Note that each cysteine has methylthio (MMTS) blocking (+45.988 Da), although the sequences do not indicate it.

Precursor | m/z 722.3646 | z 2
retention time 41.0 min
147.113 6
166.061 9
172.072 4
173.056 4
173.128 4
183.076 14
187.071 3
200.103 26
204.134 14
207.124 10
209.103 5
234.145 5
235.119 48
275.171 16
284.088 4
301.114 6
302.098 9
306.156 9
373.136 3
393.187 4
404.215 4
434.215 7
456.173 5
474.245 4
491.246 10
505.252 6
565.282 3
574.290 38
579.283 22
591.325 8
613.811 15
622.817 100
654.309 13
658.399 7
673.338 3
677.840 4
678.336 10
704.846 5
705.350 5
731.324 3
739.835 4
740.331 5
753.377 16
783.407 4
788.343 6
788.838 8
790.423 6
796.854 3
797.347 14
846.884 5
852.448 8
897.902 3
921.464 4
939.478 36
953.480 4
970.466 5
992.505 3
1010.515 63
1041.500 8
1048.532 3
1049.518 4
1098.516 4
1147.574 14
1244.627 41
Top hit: AQPHASVVYSEAGK, 0.99
Monoisotopic mass: 1442.7154 Da
Error: -0.5 ppm
Protein: Nuclear receptor corepressor 1 (Ncor1, Q60974)
Species: Mus musculus
Neutral mass: 1442.715 Da
Annotated peaks: 147.11 = y1; 183.08 = b2-NH3; 200.10 = b2; 204.13 = y2; 207.12 = internal PH-CO; 209.10 = internal HA; 235.12 = internal PH; 275.17 = y3; 306.16 = internal PHA; 393.19 = internal PHAS; 404.22 = y4; 434.22 = b4; 491.25 = y5; 505.25 = b5; 565.28 = y11-H2O++; 574.29 = y11++; 591.33 = internal PHASVV; 613.81 = y12-H2O++; 622.82 = y12++; 654.31 = y6; 673.34 = b7-H2O; 677.84 = y13-H2O++; 678.34 = y13-NH3++; 753.38 = y7; 790.42 = b8; 852.45 = y8; 921.46 = y9-H2O; 939.48 = y9; 953.48 = b9; 992.51 = y10-H2O; 1010.52 = y10; 1147.57 = y11; 1244.63 = y12

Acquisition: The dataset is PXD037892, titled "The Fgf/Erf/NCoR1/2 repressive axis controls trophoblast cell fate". Source organism: Mus musculus. Conditions of this sample: strain: TSGFP trophoblast stem cell line; material: trophoblast stem cells; genotype: Tbl1x-3xFlag overexpression; treatment: PD0325901; dose: 3 µM; extract: anti-FLAG co-immunoprecipitation of nuclear extract, on-bead digest; method: Orbitrap Fusion Lumos. Cleaved with trypsin. For these spectra the fragmentation method was HCD.